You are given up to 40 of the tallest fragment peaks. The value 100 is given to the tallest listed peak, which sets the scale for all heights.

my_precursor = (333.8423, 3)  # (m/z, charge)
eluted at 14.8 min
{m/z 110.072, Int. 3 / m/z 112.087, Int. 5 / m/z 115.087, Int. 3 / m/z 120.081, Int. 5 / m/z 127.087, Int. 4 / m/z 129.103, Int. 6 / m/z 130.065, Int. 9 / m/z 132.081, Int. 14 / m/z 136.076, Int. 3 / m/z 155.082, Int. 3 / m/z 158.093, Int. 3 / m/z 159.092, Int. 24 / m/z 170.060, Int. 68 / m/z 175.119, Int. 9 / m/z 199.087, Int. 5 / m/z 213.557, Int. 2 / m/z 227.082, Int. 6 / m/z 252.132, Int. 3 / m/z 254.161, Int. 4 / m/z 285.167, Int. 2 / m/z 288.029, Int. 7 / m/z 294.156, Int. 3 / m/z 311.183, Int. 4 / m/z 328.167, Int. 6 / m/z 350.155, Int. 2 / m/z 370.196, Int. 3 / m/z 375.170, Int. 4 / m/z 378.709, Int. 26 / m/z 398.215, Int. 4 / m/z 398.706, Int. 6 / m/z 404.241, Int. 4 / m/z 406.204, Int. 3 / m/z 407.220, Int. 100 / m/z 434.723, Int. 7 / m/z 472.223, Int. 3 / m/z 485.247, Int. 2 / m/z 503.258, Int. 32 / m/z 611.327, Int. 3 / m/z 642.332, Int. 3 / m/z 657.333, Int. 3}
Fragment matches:
407.220	y8^2
503.258	y5
378.709	y7^2
159.092	imm. W
175.119	y1
398.706	y8-NH3^2
328.167	p-NH3^3
112.087	imm. R-NH3
127.087	internal-GP-CO
311.183	internal-GPR
398.215	y8-H2O^2
254.161	internal-PR
158.093	y1-NH3
370.196	y7-NH3^2
642.332	y6-NH3
155.082	internal-GP
406.204	y4
252.132	y5^2
485.247	y5-H2O
Match: WGPRPGSSR [confident]
Chemical formula: C43H66N16O12; Calculated mass: 998.5046 Da; Error: +0.5 ppm; Share of listed intensity explained: 60%; Protein's organism: Homo sapiens; Observed mass: 998.505 Da

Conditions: Sample species: Homo sapiens. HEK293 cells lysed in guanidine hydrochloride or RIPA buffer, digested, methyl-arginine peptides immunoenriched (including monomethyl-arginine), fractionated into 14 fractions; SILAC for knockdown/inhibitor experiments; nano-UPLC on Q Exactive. Recorded for this sample: strain: HEK293; material: cells; fraction: 12. The peptides result from digestion with trypsin. Fragmentation type: HCD.